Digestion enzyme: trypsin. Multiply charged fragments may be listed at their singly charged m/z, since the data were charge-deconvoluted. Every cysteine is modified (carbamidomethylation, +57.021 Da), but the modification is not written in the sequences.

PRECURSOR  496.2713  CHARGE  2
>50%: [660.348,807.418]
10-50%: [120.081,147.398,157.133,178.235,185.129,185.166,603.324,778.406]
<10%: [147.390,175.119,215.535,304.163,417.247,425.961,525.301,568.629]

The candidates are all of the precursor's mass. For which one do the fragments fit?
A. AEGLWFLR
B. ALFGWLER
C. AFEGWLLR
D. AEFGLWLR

Answer: B
Matching b and y ions: 1 for A, 7 for B, 1 for C and 1 for D.

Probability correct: 99%
What each peak is: 175.119 y1; 304.163 y2; 417.247 y3; 603.324 y4; 660.348 y5; 807.418 y6; 185.129 b2; 157.133 a2; 120.081 imm(F)